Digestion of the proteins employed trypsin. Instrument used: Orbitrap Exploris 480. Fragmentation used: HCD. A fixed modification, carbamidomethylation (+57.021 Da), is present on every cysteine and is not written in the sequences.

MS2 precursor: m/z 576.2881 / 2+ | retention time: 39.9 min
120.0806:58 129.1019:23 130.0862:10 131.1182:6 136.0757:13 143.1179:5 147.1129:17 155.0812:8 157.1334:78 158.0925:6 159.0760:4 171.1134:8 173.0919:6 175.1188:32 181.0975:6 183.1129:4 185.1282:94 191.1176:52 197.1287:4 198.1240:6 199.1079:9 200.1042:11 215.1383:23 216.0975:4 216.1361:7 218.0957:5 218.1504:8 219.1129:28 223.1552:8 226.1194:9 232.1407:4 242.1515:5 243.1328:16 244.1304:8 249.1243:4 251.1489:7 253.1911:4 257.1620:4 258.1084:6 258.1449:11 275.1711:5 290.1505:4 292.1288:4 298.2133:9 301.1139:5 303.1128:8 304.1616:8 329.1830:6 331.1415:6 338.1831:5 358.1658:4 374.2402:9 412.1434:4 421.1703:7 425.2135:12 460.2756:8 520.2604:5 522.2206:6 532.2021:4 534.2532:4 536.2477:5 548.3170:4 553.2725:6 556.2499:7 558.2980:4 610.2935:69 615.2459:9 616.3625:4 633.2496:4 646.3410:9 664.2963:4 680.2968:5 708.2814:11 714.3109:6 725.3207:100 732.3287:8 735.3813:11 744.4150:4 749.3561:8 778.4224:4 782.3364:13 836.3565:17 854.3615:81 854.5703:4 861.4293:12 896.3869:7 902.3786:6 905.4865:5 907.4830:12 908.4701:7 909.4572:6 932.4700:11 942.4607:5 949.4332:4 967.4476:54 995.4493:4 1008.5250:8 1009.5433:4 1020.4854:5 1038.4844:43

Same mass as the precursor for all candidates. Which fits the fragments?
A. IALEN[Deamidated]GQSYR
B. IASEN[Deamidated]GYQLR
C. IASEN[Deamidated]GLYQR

Answer: A
Series b and y, matched ions: 11 for A, 4 for B and 4 for C.

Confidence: 99%
Peaks accounted for: imm(Y) = 136.0757 | a2 = 157.1334 | y1-17 = 158.0925 | y1 = 175.1188 | b2 = 185.1282 | int LE-28 = 215.1383 | int QS = 216.0975 | int LE = 243.1328 | b3 = 298.2133 | int N[Deamidated]GQ = 301.1139 | y2 = 338.1831 | y3 = 425.2135 | y4-17 = 536.2477 | y4 = 553.2725 | y5 = 610.2935 | y6 = 725.3207 | y7-18 = 836.3565 | y7 = 854.3615 | y8-18 = 949.4332 | y8 = 967.4476 | y9 = 1038.4844